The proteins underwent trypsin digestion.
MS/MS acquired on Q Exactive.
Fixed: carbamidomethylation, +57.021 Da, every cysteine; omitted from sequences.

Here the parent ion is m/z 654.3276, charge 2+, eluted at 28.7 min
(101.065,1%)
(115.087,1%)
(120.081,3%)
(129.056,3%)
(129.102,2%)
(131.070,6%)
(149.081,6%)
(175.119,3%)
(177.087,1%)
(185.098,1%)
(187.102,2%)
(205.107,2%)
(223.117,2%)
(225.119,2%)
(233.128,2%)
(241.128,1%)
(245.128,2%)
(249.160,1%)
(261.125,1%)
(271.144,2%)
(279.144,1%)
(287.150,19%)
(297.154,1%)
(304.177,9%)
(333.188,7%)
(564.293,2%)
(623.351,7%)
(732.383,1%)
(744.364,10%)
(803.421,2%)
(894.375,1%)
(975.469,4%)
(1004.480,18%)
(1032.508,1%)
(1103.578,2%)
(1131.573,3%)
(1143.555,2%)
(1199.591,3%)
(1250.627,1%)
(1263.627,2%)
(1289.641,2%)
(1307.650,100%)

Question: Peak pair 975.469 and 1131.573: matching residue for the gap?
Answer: Observed 156.104, residue mass 156.101, matched to arginine (R).

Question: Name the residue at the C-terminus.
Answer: It is glycine (G).

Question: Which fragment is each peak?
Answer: precursor+ = 1307.65 | b2-NH3+ = 287.15 | y10+ = 1004.48 | y8+ = 744.36 | b2+ = 304.18 | y3+ = 333.19 | b9+ = 975.47 | b10+ = 1131.57 | imm. F = 120.08 | a10+ = 1103.58 | b4+ = 564.29 | y11-NH3+ = 1143.56 | b7+ = 803.42 | b6+ = 732.38 | y2+ = 177.09 | int PAAG = 297.15

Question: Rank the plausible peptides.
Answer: FRPYPAAGDRTG
Match probability: 99%

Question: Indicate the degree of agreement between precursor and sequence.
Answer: Theoretical m/z = 654.3282, thus error = -0.9 ppm.

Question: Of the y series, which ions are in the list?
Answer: y2, y3, y8 and y10.